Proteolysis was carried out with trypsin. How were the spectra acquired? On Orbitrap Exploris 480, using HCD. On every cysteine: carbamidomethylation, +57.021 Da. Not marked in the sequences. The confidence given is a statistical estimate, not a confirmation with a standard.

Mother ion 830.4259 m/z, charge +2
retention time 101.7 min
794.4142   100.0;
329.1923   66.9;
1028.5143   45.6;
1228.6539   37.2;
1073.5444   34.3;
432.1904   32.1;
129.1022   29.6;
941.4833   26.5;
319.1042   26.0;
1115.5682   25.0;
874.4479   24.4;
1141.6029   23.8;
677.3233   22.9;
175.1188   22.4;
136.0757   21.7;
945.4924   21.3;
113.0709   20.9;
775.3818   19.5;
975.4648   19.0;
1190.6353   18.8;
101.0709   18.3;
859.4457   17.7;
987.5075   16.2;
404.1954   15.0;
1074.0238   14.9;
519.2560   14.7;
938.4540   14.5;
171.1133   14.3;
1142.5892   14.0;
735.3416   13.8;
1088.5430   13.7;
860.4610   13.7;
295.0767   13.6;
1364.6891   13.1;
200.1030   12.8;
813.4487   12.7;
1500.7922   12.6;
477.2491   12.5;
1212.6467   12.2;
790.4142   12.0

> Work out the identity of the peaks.
175.1188 -> y1, 329.1923 -> y3, 794.4142 -> y8, 941.4833 -> y9, 1028.5143 -> y10, 1141.6029 -> y11, 1212.6467 -> y12, 171.1133 -> b2, 519.2560 -> b5, 136.0757 -> immonium Y

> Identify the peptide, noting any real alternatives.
{"VAYNALSFPGPVDPGR": "99%"}